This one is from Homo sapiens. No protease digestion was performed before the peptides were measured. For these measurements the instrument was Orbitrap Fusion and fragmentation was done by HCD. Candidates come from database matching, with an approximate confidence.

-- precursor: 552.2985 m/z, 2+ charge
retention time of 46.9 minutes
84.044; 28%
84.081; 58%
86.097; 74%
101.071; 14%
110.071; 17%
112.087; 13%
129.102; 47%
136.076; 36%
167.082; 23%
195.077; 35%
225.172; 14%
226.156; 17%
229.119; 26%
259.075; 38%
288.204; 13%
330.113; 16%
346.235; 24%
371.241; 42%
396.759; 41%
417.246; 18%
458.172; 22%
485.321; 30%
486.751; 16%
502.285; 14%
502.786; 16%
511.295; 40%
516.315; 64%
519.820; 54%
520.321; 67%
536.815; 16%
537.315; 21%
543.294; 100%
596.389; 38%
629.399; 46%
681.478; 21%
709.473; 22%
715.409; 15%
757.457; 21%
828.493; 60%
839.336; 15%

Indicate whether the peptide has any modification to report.
Yes - oxidation on M2.

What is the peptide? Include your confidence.
* QM(ox)AQIVERL | 0.99

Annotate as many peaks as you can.
288.204 [y2], 417.246 [y3], 516.315 [y4], 629.399 [y5], 757.457 [y6], 828.493 [y7], 486.751 [b8 2+], 259.075 [b2-NH3], 330.113 [b3-NH3], 458.172 [b4-NH3], 101.071 [a1], 543.294 [parent-H2O 2+], 84.044 [immonium E-H2O], 86.097 [immonium L/I], 112.087 [immonium R-NH3]

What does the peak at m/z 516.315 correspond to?
The identity of the m/z 516.315 peak is y4: the last 4 residues (VERL), charge 1+.

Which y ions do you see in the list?
y2, y3, y4, y5, y6 and y7.